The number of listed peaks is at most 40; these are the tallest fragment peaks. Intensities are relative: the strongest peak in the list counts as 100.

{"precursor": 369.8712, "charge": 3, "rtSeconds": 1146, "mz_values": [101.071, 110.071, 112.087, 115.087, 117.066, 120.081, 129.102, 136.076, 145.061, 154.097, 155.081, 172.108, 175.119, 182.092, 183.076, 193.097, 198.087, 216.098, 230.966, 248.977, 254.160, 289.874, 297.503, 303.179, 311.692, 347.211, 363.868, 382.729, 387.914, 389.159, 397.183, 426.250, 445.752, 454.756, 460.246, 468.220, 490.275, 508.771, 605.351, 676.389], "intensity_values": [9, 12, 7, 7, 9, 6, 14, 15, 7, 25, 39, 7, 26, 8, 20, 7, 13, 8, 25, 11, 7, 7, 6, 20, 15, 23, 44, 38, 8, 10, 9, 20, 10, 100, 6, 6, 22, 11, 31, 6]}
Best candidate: QAGSAAPRPPR (prob. 99%)
Mods: none | Chemical formula: C46H78N18O14 | Mass error: -2.5 ppm | Share of listed intensity explained: 69% | Precursor neutral mass: 1106.592 Da | Residues whose order the peaks leave open: P7-P10
Annotation: 101.071: a1; 112.087: immonium R-NH3; 117.066: internal-GS-CO; 145.061: internal-GS; 172.108: a2; 175.119: y1; 182.092: b2-H2O; 183.076: b2-NH3; 198.087: internal-AGS-H2O; 216.098: internal-AGS; 254.160: y2-H2O; 303.179: y5-NH3++; 311.692: y5++; 347.211: y6++; 363.868: p-H2O+++; 382.729: y7++; 397.183: b5-H2O; 426.250: y8++; 445.752: y9-H2O++; 454.756: y9++; 468.220: b6-H2O; 490.275: y10++; 605.351: y5-NH3; 676.389: y6-NH3

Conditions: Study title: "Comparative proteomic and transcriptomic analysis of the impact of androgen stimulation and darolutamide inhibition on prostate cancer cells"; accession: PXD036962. In terms of species, the sample is from Homo sapiens. The sample: strain: VCaP; material: prostate cancer cell line. Protease: trypsin. MS2 spectra: HCD, acquired on Q Exactive Plus.